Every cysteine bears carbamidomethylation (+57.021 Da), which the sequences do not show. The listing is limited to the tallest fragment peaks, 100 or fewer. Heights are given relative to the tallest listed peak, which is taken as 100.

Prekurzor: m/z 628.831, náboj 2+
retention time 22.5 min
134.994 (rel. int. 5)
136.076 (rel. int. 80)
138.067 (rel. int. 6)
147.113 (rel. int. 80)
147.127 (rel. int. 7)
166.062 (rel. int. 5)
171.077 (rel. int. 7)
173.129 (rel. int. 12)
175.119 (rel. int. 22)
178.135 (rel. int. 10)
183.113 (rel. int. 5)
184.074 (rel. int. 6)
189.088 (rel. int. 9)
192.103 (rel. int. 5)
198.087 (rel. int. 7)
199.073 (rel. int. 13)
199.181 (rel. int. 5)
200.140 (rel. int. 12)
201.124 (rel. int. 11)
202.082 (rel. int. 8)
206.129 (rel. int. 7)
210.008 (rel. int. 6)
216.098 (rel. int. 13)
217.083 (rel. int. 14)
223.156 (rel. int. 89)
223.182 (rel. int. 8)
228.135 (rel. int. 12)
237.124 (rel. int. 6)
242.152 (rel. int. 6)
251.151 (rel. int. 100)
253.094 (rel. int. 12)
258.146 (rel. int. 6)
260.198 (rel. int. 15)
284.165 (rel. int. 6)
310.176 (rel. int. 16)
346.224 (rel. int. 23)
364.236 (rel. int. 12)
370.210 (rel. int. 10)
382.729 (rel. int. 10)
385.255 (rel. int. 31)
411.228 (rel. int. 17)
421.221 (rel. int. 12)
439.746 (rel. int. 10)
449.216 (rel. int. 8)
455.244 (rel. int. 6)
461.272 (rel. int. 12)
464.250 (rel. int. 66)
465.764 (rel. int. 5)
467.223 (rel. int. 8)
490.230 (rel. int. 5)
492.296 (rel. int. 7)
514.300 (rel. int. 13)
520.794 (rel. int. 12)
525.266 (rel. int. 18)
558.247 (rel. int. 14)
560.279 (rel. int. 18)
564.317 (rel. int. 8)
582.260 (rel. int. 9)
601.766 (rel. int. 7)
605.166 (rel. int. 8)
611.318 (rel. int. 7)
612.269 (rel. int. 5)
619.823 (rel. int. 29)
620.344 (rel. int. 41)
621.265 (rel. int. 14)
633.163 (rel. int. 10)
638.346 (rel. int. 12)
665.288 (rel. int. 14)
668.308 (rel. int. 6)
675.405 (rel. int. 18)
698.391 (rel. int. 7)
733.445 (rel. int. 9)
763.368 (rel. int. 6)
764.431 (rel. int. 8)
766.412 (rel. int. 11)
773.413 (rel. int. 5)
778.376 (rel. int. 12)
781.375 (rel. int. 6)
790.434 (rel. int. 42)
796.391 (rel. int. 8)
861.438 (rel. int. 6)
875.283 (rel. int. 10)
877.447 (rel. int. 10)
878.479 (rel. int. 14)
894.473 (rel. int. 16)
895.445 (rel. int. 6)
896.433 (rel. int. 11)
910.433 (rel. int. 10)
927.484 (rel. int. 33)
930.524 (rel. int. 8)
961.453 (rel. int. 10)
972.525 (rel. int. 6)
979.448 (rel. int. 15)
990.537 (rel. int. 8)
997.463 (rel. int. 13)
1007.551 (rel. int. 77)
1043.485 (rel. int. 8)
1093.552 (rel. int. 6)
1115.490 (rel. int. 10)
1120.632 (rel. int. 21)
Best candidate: ESIHDTINSLK
Conf.: 0.99
Mods: none; Elemental formula: C53H89N15O20; Intensity explained: 30%; Bonds covered: 9 of 10
Marked peaks: 147.113 (y1); 189.088 (a2); 199.073 (b2-18); 217.083 (b2); 260.198 (y2); 449.216 (b4-18); 455.244 (y8-18^2); 461.272 (y4); 464.250 (y8^2); 467.223 (b4); 490.230 (b9-18^2); 520.794 (y9^2); 564.317 (y10^2); 582.260 (b5); 619.823 (precursor-18^2); 665.288 (b6-18); 675.405 (y6); 773.413 (y7-17); 778.376 (b7-18); 790.434 (y7); 796.391 (b7); 910.433 (b8); 927.484 (y8); 979.448 (b9-18); 997.463 (b9)
Looks chimeric with: HLLQQINTYK [z=2] - 251.151 (b2); 310.176 (y2); 364.236 (b3); 411.228 (y3); 492.296 (b4); 525.266 (y4); 766.412 (y6); 894.473 (y7); 1007.551 (y8)

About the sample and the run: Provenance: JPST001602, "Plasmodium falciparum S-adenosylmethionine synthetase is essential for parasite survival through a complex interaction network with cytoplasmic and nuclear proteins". Recorded for this sample: organism: Plasmodium falciparum; strain: NF54; extract: streptavidin pull-down of biotinylated proteins; method: nanoLC-MS/MS Orbitrap Exploris 480 DDA positive mode. Proteins were subjected to digestion with trypsin. Note that fragmentation was by HCD.